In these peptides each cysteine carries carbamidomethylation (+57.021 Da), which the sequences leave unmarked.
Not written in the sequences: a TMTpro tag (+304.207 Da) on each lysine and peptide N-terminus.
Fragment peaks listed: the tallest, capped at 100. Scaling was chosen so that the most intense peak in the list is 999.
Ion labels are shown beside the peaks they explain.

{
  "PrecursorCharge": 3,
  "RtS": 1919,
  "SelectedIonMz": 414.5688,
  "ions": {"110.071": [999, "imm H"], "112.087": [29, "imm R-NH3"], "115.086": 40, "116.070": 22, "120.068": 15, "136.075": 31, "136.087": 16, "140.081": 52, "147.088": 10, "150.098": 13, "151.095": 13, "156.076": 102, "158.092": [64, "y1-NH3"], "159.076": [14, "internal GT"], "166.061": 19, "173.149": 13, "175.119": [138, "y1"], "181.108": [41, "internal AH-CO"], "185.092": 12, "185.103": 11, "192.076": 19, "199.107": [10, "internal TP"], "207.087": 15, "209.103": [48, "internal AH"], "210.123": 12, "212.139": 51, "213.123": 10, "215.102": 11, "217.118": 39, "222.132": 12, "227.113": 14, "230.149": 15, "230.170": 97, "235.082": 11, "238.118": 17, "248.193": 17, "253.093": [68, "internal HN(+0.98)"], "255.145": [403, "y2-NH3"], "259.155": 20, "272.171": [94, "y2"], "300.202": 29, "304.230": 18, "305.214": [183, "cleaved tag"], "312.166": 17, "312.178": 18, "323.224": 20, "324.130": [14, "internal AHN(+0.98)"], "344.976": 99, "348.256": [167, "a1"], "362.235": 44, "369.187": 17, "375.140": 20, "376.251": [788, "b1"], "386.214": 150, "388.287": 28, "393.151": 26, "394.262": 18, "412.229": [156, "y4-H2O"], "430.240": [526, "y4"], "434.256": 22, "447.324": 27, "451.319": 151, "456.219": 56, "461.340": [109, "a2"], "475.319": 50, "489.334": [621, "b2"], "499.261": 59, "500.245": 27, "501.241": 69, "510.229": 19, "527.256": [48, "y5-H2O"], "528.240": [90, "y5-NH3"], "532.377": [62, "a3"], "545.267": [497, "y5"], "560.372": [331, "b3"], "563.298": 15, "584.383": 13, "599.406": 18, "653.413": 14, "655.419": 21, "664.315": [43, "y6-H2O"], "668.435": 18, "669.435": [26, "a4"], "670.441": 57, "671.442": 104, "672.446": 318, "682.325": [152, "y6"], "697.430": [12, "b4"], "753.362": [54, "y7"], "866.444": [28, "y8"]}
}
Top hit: ALAHN(+0.98)GTPR [very high]
Mods: deamidation on N5
Molecular formula: C47[13C]7H89N15[15N]2O16
Precursor mass error: -0.2 ppm
Explained intensity: 72%
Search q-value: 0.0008
Neutral mass: 1240.685 Da
Order not shown by the fragments: G6-T7

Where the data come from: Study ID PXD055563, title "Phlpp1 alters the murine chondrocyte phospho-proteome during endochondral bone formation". The sample derives from Mus musculus. Sample conditions: material: chondrocytes; extract: total protein (unenriched); fraction: 11. Proteins were digested with trypsin. The instrument used was Orbitrap Fusion Lumos.